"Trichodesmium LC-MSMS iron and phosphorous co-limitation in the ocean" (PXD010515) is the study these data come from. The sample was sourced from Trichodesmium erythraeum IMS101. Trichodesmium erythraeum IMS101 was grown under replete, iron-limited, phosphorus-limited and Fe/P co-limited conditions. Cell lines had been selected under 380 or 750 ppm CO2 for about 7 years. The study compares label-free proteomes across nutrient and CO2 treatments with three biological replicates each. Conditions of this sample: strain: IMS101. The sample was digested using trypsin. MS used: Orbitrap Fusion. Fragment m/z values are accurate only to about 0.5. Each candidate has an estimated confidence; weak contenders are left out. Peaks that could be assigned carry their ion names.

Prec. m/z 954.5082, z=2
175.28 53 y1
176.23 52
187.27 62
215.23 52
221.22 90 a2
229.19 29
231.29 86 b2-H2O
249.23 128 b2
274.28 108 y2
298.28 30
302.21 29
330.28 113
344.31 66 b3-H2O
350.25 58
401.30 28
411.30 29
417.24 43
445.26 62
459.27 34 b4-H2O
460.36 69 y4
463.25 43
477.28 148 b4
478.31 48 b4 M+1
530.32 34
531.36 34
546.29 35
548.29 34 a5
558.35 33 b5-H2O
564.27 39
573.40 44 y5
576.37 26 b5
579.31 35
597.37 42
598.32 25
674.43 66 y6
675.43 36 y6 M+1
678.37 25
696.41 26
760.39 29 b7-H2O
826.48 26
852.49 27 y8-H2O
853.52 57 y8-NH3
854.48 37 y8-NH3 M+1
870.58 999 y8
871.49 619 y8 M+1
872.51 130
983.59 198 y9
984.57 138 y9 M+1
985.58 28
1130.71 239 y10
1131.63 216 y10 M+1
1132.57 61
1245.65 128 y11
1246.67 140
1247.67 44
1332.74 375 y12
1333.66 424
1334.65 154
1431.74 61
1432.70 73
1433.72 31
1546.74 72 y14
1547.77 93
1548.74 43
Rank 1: FTIDVSDFIPVTLGEVR
Reliability: secure, 99%
Alternatives: -
Modifications: none | Theoretical neutral mass: 1907.0040 Da | Bonds covered: 13 of 16 | Source protein: Peptidase S8 and S53, subtilisin, kexin, sedolisin (Tery_2362, Q112J2) | Location: 644-660 | Observed mass: 1907.002 Da